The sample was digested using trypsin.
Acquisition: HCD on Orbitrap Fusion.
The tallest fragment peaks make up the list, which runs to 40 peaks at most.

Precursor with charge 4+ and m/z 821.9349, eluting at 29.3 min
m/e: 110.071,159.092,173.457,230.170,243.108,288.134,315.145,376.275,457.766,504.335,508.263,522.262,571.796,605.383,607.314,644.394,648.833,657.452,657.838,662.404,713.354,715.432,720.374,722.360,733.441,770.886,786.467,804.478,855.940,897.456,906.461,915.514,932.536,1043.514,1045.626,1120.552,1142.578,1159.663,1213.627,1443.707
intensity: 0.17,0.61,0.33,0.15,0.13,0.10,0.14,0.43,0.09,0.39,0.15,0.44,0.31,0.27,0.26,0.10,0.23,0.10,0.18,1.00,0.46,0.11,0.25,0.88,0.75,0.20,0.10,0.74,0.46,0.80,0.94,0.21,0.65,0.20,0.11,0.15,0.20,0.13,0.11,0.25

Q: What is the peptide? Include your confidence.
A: [+229.1629]-TYPEWHVATEPVATWQNIQAAGTQK[+229.1629], near certain

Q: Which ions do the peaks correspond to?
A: 110.07 imm. H, 159.09 imm. W, 230.17 tag ion, 243.11 internal QN, 288.13 internal TW, 315.15 internal WQ, 376.28 y1, 457.77 y7-18^2, 504.34 y2, 522.26 b6^2, 571.80 b7^2, 605.38 y3, 607.31 b8^2, 644.39 y4-18, 648.83 b9-18^2, 657.84 b9^2, 662.40 y4, 713.35 b10-18^2, 715.43 y5-18, 720.37 b4, 722.36 b10^2, 733.44 y5, 770.89 b11^2, 786.47 y6-18, 804.48 y6, 855.94 b13^2, 897.46 b14-18^2, 906.46 b5, 915.51 y7-17, 932.54 y7, 1043.51 b6, 1045.63 y8, 1120.55 b17^2, 1142.58 b7, 1159.66 y9, 1213.63 b8, 1443.71 b10

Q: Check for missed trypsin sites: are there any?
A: There are none.

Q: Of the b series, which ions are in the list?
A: b4, b5, b6, b7, b8, b9, b10, b11, b13 and b17.

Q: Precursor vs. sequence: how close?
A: The m/z should be 821.9331 in theory, so the error is +2.2 ppm.